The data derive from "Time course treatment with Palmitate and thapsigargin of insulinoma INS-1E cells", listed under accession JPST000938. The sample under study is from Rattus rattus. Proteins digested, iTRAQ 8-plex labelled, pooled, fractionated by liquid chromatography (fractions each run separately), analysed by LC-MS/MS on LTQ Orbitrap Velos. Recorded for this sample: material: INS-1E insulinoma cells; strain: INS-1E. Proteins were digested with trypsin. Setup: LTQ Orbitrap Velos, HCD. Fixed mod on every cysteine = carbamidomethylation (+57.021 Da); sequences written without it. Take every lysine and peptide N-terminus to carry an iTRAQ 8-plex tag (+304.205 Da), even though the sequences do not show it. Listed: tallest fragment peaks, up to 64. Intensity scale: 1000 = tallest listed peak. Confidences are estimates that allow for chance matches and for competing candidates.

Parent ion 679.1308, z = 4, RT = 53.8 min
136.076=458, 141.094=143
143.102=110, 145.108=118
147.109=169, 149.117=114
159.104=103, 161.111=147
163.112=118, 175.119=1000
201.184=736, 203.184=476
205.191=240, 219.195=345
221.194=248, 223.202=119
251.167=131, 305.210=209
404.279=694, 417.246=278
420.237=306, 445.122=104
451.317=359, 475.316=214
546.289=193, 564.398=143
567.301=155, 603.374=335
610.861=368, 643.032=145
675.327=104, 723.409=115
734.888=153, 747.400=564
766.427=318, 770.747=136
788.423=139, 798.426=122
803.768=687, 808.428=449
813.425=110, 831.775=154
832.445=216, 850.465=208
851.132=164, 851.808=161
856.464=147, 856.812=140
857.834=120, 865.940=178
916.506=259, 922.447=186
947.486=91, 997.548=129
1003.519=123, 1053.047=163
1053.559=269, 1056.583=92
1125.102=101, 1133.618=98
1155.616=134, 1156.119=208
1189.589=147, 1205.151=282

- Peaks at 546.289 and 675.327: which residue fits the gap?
  Subtraction gives 129.038, which matches the residue mass of glutamate (E) (129.043).

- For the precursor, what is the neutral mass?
  Evaluating 4 × (m/z − 1.00728) gives 2712.494 Da.

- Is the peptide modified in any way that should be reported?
  No reportable modification.

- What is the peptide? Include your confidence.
  VAQYVVREEDKIEEIER (99%)

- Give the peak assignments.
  {"136.076": "imm. Y", "175.119": "y(1)", "305.210": "tag ion", "404.279": "b(1)", "417.246": "y(3)", "475.316": "b(2)", "546.289": "y(4)", "603.374": "b(3)", "610.861": "y(7)^2+", "675.327": "y(5)", "723.409": "b(13)^3+", "747.400": "b(10)^2+", "770.747": "y(16)^3+", "788.423": "y(6)", "1155.616": "y(16)^2+", "1156.119": "y(16)^2+ isotope"}

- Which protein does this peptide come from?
  Chromodomain helicase DNA binding protein 3 (Chd3, A0A8I6GIY0, Rattus norvegicus), residues 1343 to 1359; number of other genes with the same peptide: 2.

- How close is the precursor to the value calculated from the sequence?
  theoretical_mz=679.1300; error=+1.2 ppm.